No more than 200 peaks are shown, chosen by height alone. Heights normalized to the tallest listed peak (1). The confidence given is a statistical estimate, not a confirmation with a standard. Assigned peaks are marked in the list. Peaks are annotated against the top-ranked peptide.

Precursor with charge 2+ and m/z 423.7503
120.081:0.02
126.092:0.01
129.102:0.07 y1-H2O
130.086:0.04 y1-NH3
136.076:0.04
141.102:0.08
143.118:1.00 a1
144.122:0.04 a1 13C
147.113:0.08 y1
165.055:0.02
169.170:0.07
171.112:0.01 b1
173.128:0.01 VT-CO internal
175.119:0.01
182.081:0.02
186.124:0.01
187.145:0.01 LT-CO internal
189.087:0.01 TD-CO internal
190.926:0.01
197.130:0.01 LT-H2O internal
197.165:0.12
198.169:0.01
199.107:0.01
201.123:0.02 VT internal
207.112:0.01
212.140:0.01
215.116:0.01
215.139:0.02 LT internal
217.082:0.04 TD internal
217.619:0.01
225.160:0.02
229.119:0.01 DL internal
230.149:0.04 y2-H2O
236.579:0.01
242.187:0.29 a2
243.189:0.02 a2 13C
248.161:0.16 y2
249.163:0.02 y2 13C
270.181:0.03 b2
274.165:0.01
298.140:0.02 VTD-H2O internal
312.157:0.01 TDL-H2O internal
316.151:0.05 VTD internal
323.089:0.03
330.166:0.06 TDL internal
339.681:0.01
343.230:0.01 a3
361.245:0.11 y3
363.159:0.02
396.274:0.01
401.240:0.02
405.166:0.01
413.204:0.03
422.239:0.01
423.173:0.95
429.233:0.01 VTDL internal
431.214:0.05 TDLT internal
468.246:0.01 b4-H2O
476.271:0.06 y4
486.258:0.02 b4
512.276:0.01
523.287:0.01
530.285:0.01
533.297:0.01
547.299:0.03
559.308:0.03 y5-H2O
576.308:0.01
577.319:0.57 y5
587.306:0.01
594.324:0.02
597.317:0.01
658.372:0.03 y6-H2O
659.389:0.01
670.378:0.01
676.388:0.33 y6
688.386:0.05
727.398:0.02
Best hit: (+57.02)-LVTDLTK (confidence 85%)
Modified residues: carbamidomethylation on the N-terminus | Formula: C37H67N9O13 | Error: +0.3 ppm | Matched intensity: 65% | Bonds covered: 6 of 6 | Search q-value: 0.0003 | Observed mass: 845.486 Da | Order taken from the database: none

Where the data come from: Biological source: Homo sapiens. Conditions of this sample: material: laser-microdissected glomeruli (FFPE kidney biopsy). The enzyme used for digestion was trypsin.